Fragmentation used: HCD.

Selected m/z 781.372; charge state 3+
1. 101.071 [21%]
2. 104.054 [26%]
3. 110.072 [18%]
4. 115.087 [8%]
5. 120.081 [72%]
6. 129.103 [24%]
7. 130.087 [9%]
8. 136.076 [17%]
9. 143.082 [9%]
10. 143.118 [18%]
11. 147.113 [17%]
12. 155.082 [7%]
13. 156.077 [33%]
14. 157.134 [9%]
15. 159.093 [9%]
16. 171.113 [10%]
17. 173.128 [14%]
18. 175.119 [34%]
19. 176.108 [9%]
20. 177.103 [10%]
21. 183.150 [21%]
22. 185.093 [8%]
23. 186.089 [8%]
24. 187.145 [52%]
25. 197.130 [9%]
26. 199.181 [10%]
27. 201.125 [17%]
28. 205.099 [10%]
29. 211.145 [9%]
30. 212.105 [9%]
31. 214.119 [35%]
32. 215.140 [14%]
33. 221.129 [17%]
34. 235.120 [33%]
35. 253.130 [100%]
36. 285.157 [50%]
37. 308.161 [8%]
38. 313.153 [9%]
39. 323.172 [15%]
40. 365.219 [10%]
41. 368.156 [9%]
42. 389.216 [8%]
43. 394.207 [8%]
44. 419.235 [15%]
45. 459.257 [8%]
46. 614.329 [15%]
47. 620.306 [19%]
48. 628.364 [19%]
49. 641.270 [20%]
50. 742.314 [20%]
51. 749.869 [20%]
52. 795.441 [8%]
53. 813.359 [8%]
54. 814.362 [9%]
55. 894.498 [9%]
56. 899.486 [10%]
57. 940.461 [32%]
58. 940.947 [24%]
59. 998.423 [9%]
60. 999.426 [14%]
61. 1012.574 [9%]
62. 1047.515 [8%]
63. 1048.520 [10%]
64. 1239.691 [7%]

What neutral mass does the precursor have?
The calculation (m/z − 1.00728) × 3 returns 2341.094 Da.

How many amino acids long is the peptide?
Its length is 22 residues.

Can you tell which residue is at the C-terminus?
That is histidine (H).

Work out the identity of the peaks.
y1+ +H at 156.077, y2+ +P at 253.130, y3+ +D at 368.156, y5+ +WS at 641.270, y6+ +T at 742.314, y7+ +A at 813.359, y9+ +GQ at 998.423, b2+ +VN at 214.119, b3+ +A at 285.157, b8+ at 795.441, b9+ +V at 894.498, y2-H2O+ at 235.120, int(NPT) at 313.153, immonium Q at 101.071, immonium M at 104.054, immonium H at 110.072, immonium W at 159.093

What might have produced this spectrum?
VNAVNPTVVMTSMGQATWSDPH
ID confidence: 99%
Also possible: none found

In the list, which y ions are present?
y1, y2, y3, y5, y6, y7 and y9.

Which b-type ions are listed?
b2, b3, b8 and b9.

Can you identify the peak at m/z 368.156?
The peak at m/z 368.156 is y3+: the last 3 residues (DPH), charge 1+.

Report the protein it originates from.
L-xylulose reductase (DCXR, Q7Z4W1), residues 174 to 195.